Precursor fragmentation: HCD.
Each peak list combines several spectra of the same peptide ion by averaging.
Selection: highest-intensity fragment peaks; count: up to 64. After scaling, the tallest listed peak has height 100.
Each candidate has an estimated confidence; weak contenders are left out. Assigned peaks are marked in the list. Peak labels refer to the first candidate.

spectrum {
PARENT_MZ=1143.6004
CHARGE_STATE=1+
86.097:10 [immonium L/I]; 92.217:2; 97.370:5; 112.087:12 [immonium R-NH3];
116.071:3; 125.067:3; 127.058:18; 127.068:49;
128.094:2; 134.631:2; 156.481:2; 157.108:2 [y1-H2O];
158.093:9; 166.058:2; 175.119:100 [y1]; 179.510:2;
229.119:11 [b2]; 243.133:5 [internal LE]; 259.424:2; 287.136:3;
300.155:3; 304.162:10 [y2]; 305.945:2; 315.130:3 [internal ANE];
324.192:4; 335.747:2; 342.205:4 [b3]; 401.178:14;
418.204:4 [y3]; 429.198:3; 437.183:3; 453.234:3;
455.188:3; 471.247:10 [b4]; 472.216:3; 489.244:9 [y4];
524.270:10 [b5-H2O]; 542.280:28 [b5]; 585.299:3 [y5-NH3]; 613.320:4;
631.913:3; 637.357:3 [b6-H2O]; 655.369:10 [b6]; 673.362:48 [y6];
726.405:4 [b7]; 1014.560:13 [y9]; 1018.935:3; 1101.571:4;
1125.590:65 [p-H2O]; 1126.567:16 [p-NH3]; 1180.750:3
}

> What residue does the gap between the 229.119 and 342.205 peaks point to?
Between the peaks lies a gap of 113.086, matching leucine or isoleucine (L/I), for which the residue mass is 113.084.

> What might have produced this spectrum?
1. EVLEALANER	secure

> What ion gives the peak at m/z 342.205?
m/z 342.205 is due to b3, that is, the first 3 residues (EVL), charge 1+.

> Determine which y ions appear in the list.
y1, y2, y3, y4, y6 and y9.

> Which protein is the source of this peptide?
Shikimate kinase 1 (aroK, P0A6D7), residues 131 to 140.